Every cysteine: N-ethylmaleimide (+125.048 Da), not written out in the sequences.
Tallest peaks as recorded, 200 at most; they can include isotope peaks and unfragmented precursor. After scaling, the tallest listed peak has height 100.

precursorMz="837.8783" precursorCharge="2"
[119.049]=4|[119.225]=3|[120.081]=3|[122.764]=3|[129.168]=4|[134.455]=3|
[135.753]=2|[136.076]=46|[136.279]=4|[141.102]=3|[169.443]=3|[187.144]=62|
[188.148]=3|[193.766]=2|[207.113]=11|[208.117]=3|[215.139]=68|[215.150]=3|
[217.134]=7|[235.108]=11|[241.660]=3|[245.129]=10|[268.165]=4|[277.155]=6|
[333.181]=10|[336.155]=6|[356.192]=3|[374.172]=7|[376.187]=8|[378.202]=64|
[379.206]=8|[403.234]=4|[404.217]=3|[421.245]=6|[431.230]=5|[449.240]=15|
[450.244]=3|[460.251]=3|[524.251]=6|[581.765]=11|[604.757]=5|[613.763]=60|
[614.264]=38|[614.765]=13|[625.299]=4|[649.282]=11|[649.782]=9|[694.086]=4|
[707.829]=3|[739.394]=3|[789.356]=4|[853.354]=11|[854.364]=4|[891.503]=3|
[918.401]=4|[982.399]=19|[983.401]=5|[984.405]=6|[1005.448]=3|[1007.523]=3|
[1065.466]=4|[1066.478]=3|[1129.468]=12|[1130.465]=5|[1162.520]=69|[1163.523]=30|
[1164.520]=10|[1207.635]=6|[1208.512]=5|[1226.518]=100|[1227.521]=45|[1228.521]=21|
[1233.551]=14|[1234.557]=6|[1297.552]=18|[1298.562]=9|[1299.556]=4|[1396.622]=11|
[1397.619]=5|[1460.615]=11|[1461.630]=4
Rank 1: TLYAPFECTTTM(+15.99)R (prob. 0.99)
PTMs: oxidation on M12; Molecular formula: C73H111N17O24S2; Error: -0.5 ppm; Intensity explained: 90%; Bond coverage: 8 of 12; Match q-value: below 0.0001; Measured neutral mass: 1673.742 Da; Residues the ladder does not order: T1-L2, T10-R13
Assignments:
1226.52	y9
1162.52	y9-CH4SO
215.14	b2
378.20	b3
187.14	a2
613.76	y9(2+)
136.08	Imm-Y
1227.52	y9 13C
614.26	y9(2+) 13C
1163.52	y9-CH4SO 13C
1228.52	y9 13C2
982.40	y7
1297.55	y10
449.24	b4
1233.55	y10-CH4SO
614.77	y9(2+) 13C2
1129.47	y8
235.11	int YA
649.28	y10(2+)
581.77	y9-CH4SO(2+)
853.35	y6
1460.62	y11
207.11	int YA-CO
1396.62	y11-CH4SO
245.13	int PF
1164.52	y9-CH4SO 13C2
649.78	y10(2+) 13C
1298.56	y10 13C
379.21	b3 13C
217.13	int PF-CO
374.17	int PFE
1234.56	y10-CH4SO 13C
277.16	int LY
421.25	a4
524.25	y4
1130.47	y8 13C
1397.62	y11-CH4SO 13C
1208.51	y9-H2O
431.23	b4-H2O
983.40	y7 13C
604.76	y9-H2O(2+)
789.36	y6-CH4SO
1299.56	y10 13C2
625.30	y5
854.36	y6 13C
1461.63	y11 13C
918.40	y7-CH4SO
1065.47	y8-CH4SO
1066.48	y8-CH4SO 13C
450.24	b4 13C
460.25	y4-CH4SO
120.08	Imm-F
188.15	a2 13C
208.12	int YA-CO 13C

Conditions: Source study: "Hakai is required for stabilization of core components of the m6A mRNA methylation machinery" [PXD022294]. Derived from Drosophila melanogaster. Sample conditions: strain: S2R+; material: cells; genotype: control knockdown (lacZ dsRNA). Digest: trypsin. Fragmentation by HCD; spectra measured on Q Exactive Plus.